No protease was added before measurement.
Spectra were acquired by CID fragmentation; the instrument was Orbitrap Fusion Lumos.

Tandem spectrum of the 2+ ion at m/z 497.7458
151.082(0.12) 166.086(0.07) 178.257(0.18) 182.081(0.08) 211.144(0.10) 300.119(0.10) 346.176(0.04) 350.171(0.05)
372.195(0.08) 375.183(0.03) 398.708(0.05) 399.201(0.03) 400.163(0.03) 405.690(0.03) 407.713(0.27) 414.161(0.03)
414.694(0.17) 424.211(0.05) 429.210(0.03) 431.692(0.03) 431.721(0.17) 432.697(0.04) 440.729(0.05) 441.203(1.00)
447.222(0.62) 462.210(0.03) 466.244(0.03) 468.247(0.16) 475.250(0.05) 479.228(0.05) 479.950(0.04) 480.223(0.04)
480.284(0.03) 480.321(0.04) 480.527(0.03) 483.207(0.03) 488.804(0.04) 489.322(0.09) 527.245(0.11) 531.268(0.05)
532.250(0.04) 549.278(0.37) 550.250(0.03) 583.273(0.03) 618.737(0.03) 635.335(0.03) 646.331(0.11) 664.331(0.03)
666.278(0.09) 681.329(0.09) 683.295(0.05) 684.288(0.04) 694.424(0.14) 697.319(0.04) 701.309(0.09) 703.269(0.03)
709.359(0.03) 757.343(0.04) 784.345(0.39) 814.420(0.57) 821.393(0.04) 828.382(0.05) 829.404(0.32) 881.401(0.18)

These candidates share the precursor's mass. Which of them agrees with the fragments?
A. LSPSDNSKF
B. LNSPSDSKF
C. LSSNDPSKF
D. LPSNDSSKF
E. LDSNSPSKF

Best fit: D
Number of matched b and y ions: 6 for A, 6 for B, 5 for C, 11 for D and 5 for E.

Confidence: near certain
Peaks accounted for: y1 166.086, b2 211.144, int. PSND 414.161, y8^2 441.203, y4 468.247, b5 527.245, y5 583.273, b7-H2O 683.295, b7-NH3 684.288, y6 697.319, b7 701.309, y7 784.345, b8 829.404, y8 881.401